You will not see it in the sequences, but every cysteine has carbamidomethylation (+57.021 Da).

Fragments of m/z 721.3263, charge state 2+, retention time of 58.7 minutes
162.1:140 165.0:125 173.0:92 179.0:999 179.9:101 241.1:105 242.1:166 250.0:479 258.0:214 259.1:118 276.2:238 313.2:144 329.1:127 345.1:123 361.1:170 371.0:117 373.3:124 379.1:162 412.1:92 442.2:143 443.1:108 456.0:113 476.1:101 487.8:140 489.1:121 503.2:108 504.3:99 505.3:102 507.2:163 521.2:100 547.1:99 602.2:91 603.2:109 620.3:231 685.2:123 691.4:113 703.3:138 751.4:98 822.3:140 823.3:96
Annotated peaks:
mz,ion
179.0,y1
250.0,y2
276.2,b2
620.3,y5 or b6
361.1,y3-18
507.2,y4
379.1,y3
822.3,y7
345.1,b3-18
489.1,y4-18
691.4,y6
603.2,b6-17 or y5-17
503.2,b5-18
521.2,b5
751.4,b7
602.2,b6-18 or y5-18
Assignment: FQSSAVMALQEAC (confidence 0.99)
Formula: C60H96N16O21S2; Precursor mass error: +0.2 ppm; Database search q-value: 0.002; Peptide ends: one end was not made by the enzyme

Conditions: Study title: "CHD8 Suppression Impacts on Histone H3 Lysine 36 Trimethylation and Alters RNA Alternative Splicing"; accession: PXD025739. The sample originates from Homo sapiens. Protease: trypsin. Which instrument and fragmentation? Orbitrap Fusion and HCD. MS2 resolution: low (0.5 m/z tolerance).